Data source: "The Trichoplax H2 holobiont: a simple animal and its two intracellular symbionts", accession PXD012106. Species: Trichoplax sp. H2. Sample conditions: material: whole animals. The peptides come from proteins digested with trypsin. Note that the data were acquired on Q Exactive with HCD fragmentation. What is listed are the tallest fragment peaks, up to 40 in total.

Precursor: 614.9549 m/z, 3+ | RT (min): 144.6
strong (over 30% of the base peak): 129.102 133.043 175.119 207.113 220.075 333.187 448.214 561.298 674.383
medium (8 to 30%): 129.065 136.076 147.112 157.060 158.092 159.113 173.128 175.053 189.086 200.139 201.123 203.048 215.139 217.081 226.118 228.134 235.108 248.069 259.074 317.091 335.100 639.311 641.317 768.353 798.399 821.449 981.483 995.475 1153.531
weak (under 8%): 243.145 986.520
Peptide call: C[Carbamidomethyl]SSLNKGDC[Carbamidomethyl]FILDTGR - 99%
Modified residues: carbamidomethylation on C1 and carbamidomethylation on C9; Chemical formula: C75H123N23O27S2; Calculated mass: 1841.8400 Da; Bond coverage: 11 of 15; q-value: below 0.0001; From protein: HP domain-containing protein (TRIADDRAFT_54421, B3RRZ6); Residues: 178-193
Peaks accounted for:
175.119	y1 +R
333.187	y3 +TG
448.214	y4 +D
561.298	y5 +L
674.383	y6 +I
821.449	y7 +F
981.483	y8 +C[Carbamidomethyl]
1153.531	y10 +GD
641.317	y11^2+ +K
798.399	y14^2+ +SLN
248.069	b2 +C[Carbamidomethyl]S
335.100	b3 +S
158.092	y1-NH3
317.091	b3-H2O
133.043	a1
220.075	a2
173.128	SL-CO internal
189.086	DT-CO internal
200.139	LN-CO internal
201.123	SL internal
217.081	DT internal
228.134	LN internal
243.145	NK internal